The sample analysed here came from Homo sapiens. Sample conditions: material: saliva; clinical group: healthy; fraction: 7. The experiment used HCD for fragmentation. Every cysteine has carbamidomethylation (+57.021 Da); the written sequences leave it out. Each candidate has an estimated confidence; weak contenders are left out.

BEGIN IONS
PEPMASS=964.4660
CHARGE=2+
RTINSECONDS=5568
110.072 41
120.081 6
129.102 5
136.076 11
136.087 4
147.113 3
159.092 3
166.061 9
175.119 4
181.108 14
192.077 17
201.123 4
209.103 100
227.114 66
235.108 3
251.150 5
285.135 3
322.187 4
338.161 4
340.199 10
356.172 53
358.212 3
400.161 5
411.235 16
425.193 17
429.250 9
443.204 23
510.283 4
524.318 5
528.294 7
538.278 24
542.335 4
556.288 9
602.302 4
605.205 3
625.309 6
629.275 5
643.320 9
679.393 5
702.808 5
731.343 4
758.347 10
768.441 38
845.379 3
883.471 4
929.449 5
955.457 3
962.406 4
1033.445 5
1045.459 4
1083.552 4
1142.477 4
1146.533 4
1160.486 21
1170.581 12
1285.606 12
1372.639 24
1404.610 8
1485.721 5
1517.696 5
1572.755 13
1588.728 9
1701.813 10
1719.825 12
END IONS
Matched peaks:
mz,ion
227.114,y2 +HA
340.199,y3 +I
411.235,y4 +A
524.318,y5 +I
768.441,y7 +PF
883.471,y8 +D
1083.552,y10 +AE
1170.581,y11 +S
1285.606,y12 +N[+0.9840]
1372.639,y13 +S
1485.721,y14 +I
1572.755,y15 +S
1719.825,y16 +F
209.103,b2 +AH
356.172,b3 +F
443.204,b4 +S
556.288,b5 +I
643.320,b6 +S
758.347,b7 +N[+0.9840]
845.379,b8 +S
1045.459,b10 +AE
1160.486,b11 +D
629.275,b12 2+ +P
1404.610,b13 +F
702.808,b13 2+
1517.696,b14 +I
1588.728,b15 +A
1701.813,b16 +I
322.187,y3-H2O
338.161,b3-H2O
425.193,b4-H2O
538.278,b5-H2O
625.309,b6-H2O
1142.477,b11-H2O
181.108,a2
528.294,a5
955.457,prec-H2O 2+
201.123,int. SI
235.108,int. FS
251.150,int. IH
285.135,int. HF
358.212,int. PFI
429.250,int. PFIA
542.335,int. PFIAI
679.393,int. PFIAIH
110.072,immonium H
120.081,immonium F
Candidate: AHFSISN[+0.9840]SAEDPFIAIHA
Est. probability: 99%
Modifications: deamidation on N7; Mass error: +3.2 ppm; Bond coverage: 14 of 17; Measured neutral mass: 1926.917 Da; Order not fixed by the main ion series: A1-H2, A9-E10, H17-A18